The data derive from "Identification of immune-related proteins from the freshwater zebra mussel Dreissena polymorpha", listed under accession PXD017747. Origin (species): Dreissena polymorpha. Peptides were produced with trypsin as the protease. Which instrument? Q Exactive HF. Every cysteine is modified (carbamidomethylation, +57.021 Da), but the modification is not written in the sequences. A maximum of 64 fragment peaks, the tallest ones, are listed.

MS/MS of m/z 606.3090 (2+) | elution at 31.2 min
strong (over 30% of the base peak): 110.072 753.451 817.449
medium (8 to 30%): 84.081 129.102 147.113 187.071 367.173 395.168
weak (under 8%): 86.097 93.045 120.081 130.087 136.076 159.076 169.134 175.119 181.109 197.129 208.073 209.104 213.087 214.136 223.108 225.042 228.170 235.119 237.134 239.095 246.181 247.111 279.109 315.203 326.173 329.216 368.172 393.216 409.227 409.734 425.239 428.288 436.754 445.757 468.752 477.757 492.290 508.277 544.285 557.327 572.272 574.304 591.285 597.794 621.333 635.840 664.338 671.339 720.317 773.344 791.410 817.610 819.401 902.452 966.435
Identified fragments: [(147.113, "y1"), (246.181, "y2"), (393.216, "y3"), (492.290, "y4"), (621.333, "y5"), (817.449, "y7"), (409.227, "y7 2+"), (477.757, "y8 2+"), (187.071, "b2"), (395.168, "b4"), (591.285, "b6"), (819.401, "b8"), (966.435, "b9"), (129.102, "y1-H2O"), (130.087, "y1-NH3"), (228.170, "y2-H2O"), (329.216, "y3-CH4SO"), (428.288, "y4-CH4SO"), (557.327, "y5-CH4SO"), (753.451, "y7-CH4SO"), (445.757, "y8-CH4SO 2+"), (468.752, "y8-H2O 2+"), (159.076, "a2"), (367.173, "a4"), (791.410, "a8"), (597.794, "precursor-NH3 2+"), (169.134, "PV-CO internal"), (181.109, "AH-CO internal"), (197.129, "PV internal"), (209.104, "AH internal"), (235.119, "HP internal"), (247.111, "VM(+15.99) internal"), (326.173, "PVE internal"), (425.239, "PVEV internal"), (572.272, "PVEVM(+15.99) internal"), (671.339, "PVEVM(+15.99)V internal"), (84.081, "immonium K-NH3"), (110.072, "immonium H")]
Potential peptides: {"DAAHPVEVM(+15.99)VK": 0.99}
PTMs: oxidation on M9
Formula: C52H86N14O17S
Calculated monoisotopic mass: 1210.6016 Da
Mass error: +1.5 ppm
Backbone bonds with an ion: 8 of 10
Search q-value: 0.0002
Protein match: Uncharacterized protein (DPMN_187043, A0A9D4I746)
Organism: Dreissena polymorpha
Order not shown by the fragments: D1-A2, P5-V6